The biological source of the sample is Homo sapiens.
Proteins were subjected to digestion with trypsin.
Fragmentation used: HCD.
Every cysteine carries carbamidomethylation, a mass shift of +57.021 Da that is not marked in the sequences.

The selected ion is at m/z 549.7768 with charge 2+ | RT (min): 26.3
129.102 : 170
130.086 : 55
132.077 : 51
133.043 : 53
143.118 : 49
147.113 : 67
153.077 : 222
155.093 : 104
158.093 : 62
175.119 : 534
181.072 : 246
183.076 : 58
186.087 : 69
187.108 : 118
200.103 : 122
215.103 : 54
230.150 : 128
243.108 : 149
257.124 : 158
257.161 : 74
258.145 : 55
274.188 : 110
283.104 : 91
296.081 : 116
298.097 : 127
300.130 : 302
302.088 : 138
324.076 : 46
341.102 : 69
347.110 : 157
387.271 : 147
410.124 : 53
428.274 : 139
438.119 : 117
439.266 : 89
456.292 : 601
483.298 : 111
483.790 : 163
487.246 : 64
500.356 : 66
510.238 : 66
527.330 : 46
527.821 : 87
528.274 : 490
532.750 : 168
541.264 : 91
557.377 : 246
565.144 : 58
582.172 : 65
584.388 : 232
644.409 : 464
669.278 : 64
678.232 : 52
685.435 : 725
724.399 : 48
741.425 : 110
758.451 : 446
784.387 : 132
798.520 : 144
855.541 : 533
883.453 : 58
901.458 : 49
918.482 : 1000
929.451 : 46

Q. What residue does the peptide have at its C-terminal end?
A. It is arginine (R).

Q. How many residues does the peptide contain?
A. It contains 9 residues.

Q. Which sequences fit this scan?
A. (+43.01)-HCNSGLLVR
Confidence in the match: 99%
Close rivals: none in contention

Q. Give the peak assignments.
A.
- 133.043: imm(C(cam))
- 153.077: a1
- 158.093: y1-NH3
- 175.119: y1
- 181.072: b1
- 257.161: y2-NH3
- 258.145: internal-SGL
- 274.188: y2
- 341.102: b2
- 387.271: y3
- 438.119: b3-NH3
- 500.356: y4
- 541.264: parent-NH3^2
- 557.377: y5
- 582.172: b5-NH3
- 644.409: y6
- 741.425: y7-NH3
- 758.451: y7
- 901.458: y8-NH3
- 918.482: y8

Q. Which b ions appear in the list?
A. b1 and b2.

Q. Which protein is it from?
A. CD27 antigen (CD27, P26842), residues 86 to 94.